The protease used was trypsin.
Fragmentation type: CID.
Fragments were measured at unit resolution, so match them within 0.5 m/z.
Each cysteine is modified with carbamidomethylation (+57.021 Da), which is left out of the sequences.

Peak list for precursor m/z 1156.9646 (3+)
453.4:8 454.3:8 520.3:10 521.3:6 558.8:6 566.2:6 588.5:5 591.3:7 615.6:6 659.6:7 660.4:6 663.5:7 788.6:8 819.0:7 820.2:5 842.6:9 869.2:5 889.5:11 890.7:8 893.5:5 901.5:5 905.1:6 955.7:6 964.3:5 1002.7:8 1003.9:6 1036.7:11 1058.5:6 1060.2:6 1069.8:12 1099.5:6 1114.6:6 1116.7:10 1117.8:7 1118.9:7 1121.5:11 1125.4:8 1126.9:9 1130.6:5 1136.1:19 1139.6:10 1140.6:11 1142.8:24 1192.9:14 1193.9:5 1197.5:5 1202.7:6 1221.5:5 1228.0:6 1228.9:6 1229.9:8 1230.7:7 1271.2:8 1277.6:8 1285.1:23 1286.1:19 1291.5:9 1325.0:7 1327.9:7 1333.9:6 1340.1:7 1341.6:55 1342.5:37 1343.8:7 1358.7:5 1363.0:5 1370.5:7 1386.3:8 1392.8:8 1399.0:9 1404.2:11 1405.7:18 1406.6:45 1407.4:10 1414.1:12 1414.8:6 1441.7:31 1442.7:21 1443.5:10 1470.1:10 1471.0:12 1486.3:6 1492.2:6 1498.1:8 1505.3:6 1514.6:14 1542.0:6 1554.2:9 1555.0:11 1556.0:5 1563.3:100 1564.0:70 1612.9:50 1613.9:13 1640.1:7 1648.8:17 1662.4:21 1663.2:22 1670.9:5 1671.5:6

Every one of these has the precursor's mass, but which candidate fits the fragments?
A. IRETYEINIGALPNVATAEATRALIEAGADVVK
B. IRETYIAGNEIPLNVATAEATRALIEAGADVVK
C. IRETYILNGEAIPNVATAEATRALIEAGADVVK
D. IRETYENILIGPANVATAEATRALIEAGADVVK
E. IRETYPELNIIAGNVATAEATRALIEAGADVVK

IRETYPELNIIAGNVATAEATRALIEAGADVVK (E).

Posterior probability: 99%
Annotation:
y6: 588.5
b10^2+: 615.6
y7: 659.6
b5: 663.5
y8: 788.6
b15^2+: 842.6
b7: 889.5
y18^2+: 893.5
y9: 901.5
b18^2+: 964.3
b8: 1002.7
b21^2+: 1114.6
b9: 1116.7
b9 iso1: 1117.8
b22^2+: 1192.9
b10: 1229.9
b10 iso1: 1230.7
b24^2+: 1285.1
b25^2+: 1341.6
y28^2+: 1404.2
b26^2+: 1405.7
y14 or b12: 1414.1
b27^2+: 1441.7
b28^2+: 1470.1
b13: 1471.0
b29^2+: 1505.3
b30^2+: 1563.3
b32^2+: 1662.4